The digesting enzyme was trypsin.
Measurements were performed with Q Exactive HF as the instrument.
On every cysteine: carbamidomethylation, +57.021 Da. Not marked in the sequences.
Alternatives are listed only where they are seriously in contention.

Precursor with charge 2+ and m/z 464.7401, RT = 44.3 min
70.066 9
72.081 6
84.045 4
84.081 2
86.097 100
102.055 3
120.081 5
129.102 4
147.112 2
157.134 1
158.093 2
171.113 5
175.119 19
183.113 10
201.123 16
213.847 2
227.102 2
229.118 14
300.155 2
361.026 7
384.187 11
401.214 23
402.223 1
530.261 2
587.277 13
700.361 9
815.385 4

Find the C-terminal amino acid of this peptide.
Arginine, i.e. R.

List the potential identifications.
LDLGEPER
Reliability: 0.99

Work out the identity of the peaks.
imm P at 70.07, imm E-H2O at 84.05, imm L/I at 86.10, imm E at 102.06, y1-NH3 at 158.09, internal LG at 171.11, y1 at 175.12, a2 at 201.12, internal EP at 227.10, b2 at 229.12, internal LGE at 300.16, y3-NH3 at 384.19, y3 at 401.21, y4 at 530.26, y5 at 587.28, y6 at 700.36, y7 at 815.39

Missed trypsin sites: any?
No missed cleavages.

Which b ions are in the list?
b2.

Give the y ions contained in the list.
y1, y3, y4, y5, y6 and y7.

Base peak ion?
That peak, m/z 86.097, is imm L/I: the immonium ion of leucine or isoleucine.